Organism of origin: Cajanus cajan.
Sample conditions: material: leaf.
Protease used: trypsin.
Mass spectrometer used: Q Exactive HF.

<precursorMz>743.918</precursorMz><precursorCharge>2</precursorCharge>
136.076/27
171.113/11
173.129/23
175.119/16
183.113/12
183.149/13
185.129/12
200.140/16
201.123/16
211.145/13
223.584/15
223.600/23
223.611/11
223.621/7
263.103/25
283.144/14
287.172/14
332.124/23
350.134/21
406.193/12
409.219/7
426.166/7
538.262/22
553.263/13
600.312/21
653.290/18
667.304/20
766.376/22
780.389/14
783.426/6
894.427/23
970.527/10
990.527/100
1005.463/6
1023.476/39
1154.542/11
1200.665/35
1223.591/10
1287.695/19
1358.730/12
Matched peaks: {"406.193": "y4", "553.263": "y5 +F", "667.304": "y6 +N", "780.389": "y7 +L", "990.527": "y9 +PI", "1200.665": "y11 +PL", "1287.695": "y12 +S", "1358.730": "y13 +A", "200.140": "b2 +KA", "287.172": "b3 +S", "183.113": "b2-NH3"}
Possible sequences:
  KASPLPILNFSGDK (confidence 99%)
Modified residues: none | Bond coverage: 8 of 13 | Source protein: Large ribosomal subunit protein uL4c (KK1_007140, A0A151U5D6) | Position in protein: 50-63 | Protein's organism: Cajanus cajan | Neutral mass: 1485.821 Da | Termini: one end was not made by the enzyme